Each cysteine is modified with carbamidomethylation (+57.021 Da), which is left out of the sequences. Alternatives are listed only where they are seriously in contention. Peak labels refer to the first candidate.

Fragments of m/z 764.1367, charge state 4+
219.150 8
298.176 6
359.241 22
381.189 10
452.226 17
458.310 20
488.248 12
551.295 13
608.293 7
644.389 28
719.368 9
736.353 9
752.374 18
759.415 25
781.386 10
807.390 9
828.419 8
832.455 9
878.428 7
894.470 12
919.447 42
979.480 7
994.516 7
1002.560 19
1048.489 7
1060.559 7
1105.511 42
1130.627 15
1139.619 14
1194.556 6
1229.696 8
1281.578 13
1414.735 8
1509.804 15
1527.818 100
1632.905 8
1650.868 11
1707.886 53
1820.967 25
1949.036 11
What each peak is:
mz,ion
359.241,y3 +ALR
458.310,y4 +V
644.389,y5 +W
759.415,y6 +D
919.447,y7 +C
1048.489,y8 +E
1105.511,y9 +G
381.189,b4
452.226,b5 +A
551.295,b6 +V
781.386,b8 +TE
894.470,b9 +L
1650.868,b15
1707.886,b16 +G
1820.967,b17 +L
1949.036,b18 +Q
994.516,b19-H2O 2+
Candidate peptides:
1. TAAHAVTELVQRPFEGLQGECDWVALR 99%
Molecular formula: C134H209N39O41S | Theoretical neutral mass: 3052.5189 Da | Precursor mass error: -0.4 ppm | Bond coverage: 15 of 26 | Species: Streptomyces rimosus

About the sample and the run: organism=Streptomyces rimosus subsp. rimosus. The enzyme used for digestion was trypsin. Acquisition was done on Q Exactive HF. Peaks come from MaxQuant's processed lists, in which most multiply charged fragments are given as 1+.